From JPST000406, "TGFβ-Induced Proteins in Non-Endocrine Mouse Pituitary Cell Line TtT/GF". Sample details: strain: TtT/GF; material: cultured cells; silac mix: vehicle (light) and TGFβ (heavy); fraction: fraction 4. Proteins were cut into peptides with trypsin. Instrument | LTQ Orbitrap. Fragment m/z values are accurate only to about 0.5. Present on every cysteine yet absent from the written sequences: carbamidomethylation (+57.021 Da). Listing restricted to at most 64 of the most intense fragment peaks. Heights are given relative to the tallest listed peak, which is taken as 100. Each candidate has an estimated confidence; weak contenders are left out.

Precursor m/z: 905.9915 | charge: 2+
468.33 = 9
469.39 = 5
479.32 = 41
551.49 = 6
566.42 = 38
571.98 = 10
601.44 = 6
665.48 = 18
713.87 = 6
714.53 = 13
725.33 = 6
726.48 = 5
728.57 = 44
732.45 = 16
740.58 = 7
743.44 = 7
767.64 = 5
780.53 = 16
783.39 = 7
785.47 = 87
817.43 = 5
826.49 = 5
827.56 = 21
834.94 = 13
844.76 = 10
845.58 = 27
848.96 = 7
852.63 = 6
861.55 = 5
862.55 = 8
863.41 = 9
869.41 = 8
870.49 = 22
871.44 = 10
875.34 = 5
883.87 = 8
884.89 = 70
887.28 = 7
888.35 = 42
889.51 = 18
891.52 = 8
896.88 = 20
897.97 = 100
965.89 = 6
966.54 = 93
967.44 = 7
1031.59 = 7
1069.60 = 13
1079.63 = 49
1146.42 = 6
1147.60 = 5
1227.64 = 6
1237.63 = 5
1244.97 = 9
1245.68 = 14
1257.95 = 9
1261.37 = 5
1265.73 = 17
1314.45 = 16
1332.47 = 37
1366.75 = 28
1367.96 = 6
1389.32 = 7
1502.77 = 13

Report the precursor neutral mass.
By the relation M = (m/z − 1.00728) × 2, M is 1809.968 Da.

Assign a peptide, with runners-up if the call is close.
{"FALITWIGEDVSGLQR[Label:13C(6)]": "99%"}

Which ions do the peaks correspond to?
479.32 -> y4+ | 566.42 -> y5+ | 665.48 -> y6+ | 714.53 -> b6-H2O+ | 732.45 -> b6+ | 740.58 -> y13++ | 780.53 -> y7+ | 827.56 -> b7-H2O+ | 845.58 -> b7+ | 891.52 -> y8-H2O+ | 896.88 -> prec-H2O++ | 897.97 -> prec-NH3++ | 966.54 -> y9+ | 967.44 -> y9+ isotope | 1031.59 -> b9+ | 1079.63 -> y10+ | 1227.64 -> b11-H2O+ | 1245.68 -> b11+ | 1265.73 -> y11+ | 1366.75 -> y12+ | 1502.77 -> b14+